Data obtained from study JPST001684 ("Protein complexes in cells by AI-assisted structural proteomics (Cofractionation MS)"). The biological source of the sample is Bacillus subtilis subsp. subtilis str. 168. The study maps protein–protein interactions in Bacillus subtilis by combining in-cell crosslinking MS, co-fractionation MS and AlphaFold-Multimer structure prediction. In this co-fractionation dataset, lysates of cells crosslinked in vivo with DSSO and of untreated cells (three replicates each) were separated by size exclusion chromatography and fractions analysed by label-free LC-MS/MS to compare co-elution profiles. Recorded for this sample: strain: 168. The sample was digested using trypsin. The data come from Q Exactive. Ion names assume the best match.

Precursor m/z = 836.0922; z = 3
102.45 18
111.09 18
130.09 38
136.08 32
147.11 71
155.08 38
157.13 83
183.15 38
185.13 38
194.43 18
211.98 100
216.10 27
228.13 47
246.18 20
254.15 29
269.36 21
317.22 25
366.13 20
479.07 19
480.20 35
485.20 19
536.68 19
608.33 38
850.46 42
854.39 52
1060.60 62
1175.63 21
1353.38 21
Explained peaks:
  147.11 y(1)
  246.18 y(2)
  317.22 y(3)
  850.46 y(7)
  1060.60 y(9)
  1175.63 y(10)
  185.13 b(2)
  130.09 y(1)-NH3
  157.13 a(2)
  155.08 internal-PG
  254.15 internal-PGV
  136.08 Y immonium
Proposed sequence: AIGYGMPGVTVNGNDPLE[Methyl]VYQAVK - 0.40
Observed mass: 2505.255 Da